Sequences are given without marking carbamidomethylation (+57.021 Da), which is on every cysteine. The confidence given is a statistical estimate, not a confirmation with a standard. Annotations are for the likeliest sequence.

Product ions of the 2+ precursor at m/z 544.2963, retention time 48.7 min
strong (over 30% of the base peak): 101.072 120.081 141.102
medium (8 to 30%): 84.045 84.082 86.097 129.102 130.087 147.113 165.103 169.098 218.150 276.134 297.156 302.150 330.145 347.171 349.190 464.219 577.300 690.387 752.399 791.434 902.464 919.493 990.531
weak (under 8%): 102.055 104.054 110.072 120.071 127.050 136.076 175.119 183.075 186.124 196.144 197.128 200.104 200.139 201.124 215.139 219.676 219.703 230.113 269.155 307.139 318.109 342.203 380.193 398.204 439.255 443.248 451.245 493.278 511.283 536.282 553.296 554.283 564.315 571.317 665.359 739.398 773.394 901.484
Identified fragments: y1 at 147.11; y2 at 218.15; y3 at 349.19; y4 at 464.22; y5 at 577.30; y6 at 690.39; y7 at 791.43; y8 at 919.49; y9 at 990.53; b2 at 169.10; b3 at 297.16; b4 at 398.20; b5 at 511.28; b7 at 739.40; y1-H2O at 129.10; y1-NH3 at 130.09; y2-H2O at 200.14; y2-NH3 at 201.12; y8-H2O at 901.48; y8-NH3 at 902.46; y8-H2O++ at 451.25; b4-H2O at 380.19; b5-H2O at 493.28; a2 at 141.10; TL-H2O internal at 197.13; AQ internal at 200.10; TL internal at 215.14; QT internal at 230.11; LLD internal at 342.20; TLLD internal at 443.25; Imm-Q-NH3 at 84.05; Imm-K-NH3 at 84.08; Imm-L/I at 86.10; Imm-Q at 101.07; Imm-M at 104.05
Putative IDs:
  PAQTLLDMAK (confidence 99%)
Modifications: none
Monoisotopic mass: 1086.5743 Da
Matched intensity: 62%
Backbone bonds with an ion: 9 of 9
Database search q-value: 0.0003
Measured neutral mass: 1086.578 Da
Residues the ladder does not order: none

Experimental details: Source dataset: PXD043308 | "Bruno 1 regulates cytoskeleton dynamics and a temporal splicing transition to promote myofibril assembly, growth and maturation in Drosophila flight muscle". Taxonomy: Drosophila melanogaster. Conditions of this sample: material: flight muscle. The peptides come from proteins digested with trypsin. The instrument was Q Exactive HF, and the fragmentation method was HCD.